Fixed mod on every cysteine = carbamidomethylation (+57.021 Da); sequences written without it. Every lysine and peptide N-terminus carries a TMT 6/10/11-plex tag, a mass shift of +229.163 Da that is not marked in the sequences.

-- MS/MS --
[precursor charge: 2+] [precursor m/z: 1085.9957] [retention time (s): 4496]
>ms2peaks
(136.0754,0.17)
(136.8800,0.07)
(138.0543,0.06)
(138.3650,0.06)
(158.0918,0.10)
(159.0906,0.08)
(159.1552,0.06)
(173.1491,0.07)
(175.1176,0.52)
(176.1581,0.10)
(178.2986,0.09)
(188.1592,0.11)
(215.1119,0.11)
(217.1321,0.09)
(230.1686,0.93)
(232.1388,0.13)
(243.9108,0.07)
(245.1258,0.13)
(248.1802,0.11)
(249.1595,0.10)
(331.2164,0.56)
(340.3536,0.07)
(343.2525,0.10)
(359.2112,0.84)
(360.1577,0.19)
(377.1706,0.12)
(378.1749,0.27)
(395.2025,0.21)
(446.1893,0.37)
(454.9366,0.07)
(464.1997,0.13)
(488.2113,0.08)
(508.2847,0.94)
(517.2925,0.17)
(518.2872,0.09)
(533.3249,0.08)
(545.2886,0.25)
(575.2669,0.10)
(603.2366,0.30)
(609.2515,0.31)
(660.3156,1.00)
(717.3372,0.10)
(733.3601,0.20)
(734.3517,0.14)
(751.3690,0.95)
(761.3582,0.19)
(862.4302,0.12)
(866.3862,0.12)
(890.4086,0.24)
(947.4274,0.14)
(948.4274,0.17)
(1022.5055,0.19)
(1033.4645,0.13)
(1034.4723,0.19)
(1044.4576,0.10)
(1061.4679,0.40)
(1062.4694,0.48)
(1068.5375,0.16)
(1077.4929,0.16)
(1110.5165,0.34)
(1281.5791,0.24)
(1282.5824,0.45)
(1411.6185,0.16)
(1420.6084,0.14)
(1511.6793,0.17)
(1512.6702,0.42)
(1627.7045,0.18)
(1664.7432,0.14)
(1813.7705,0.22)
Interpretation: EWDTEGNPFDQDIYGR
Match confidence: 99%
Other contenders: none
Mods: only the fixed ones; Molecular formula: C93[13C]4H136N23[15N]O33; From protein: Serpin H1 (Serpinh1, P19324); Protein positions: 357-372; Organism: Mus musculus; Neutral mass: 2169.977 Da
Peak annotations: {"136.0754": "Y immonium", "158.0918": "y(1)-NH3", "159.0906": "W immonium", "175.1176": "y(1)", "215.1119": "y(2)-NH3", "217.1321": "internal-PF-CO", "230.1686": "cleaved tag", "232.1388": "y(2)", "245.1258": "internal-PF", "331.2164": "a(1)", "359.2112": "b(1)", "378.1749": "y(3)-NH3", "395.2025": "y(3)", "488.2113": "internal-PFDQ", "508.2847": "y(4)", "517.2925": "a(2)", "545.2886": "b(2)", "603.2366": "internal-PFDQD", "660.3156": "b(3)", "733.3601": "y(6)-H2O", "751.3690": "y(6)", "761.3582": "b(4)", "890.4086": "b(5)", "947.4274": "b(6)", "1061.4679": "b(7)", "1062.4694": "b(7) M+1", "1110.5165": "y(9)", "1281.5791": "y(11)", "1420.6084": "b(10)", "1511.6793": "y(13)"}

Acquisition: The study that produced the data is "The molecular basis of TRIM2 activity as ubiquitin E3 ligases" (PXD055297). The study's record names Homo sapiens and Mus musculus. Sample details: method: TMT isobaric labelling, high pH reversed-phase fractionation, nanoLC-MS/MS DDA; fraction: fraction 7. Protease used: trypsin. The technique used to fragment the peptides was HCD.